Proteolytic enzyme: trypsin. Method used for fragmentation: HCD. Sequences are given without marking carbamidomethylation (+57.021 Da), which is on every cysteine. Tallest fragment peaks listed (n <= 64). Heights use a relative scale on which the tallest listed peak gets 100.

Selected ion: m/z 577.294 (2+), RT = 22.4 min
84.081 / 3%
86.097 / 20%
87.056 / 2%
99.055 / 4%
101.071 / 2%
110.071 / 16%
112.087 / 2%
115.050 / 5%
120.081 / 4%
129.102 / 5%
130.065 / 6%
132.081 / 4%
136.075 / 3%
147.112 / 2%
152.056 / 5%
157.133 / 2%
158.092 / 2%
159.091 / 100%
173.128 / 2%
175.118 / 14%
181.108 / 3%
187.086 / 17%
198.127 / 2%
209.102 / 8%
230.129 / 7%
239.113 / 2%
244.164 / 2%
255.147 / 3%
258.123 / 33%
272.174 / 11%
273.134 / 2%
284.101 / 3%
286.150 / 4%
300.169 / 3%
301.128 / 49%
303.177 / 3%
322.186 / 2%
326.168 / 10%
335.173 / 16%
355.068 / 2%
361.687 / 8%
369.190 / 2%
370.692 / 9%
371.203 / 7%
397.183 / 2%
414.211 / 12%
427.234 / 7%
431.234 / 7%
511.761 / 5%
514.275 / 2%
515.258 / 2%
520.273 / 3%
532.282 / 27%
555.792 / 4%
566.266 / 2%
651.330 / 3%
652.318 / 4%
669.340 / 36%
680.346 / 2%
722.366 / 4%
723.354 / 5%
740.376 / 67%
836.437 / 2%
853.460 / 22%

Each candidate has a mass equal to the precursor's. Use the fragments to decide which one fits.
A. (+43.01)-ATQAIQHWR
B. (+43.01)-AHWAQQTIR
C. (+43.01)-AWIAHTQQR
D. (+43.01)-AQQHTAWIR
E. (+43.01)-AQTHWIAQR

Candidate C.

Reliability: very high
Fragment matches: Imm-L/I 86.097, a1 87.056, Imm-Q 101.071, Imm-H 110.071, Imm-R-NH3 112.087, b1 115.050, y1-NH3 158.092, Imm-W 159.091, y1 175.118, int AH-CO 181.108, int AH 209.102, int HT 239.113, int WI-CO 272.174, a2 273.134, y2-NH3 286.150, int WI 300.169, b2 301.128, y2 303.177, int IAH 322.186, y5-H2O++ 326.168, y5++ 335.173, y6-H2O++ 361.687, y6++ 370.692, int WIA 371.203, b3 414.211, y7++ 427.234, y3 431.234, y8-NH3++ 511.761, y4-H2O 514.275, y4-NH3 515.258, y8++ 520.273, y4 532.282, y5-H2O 651.330, y5-NH3 652.318, y5 669.340, y6-H2O 722.366, b6 723.354, y6 740.376, y7-NH3 836.437, y7 853.460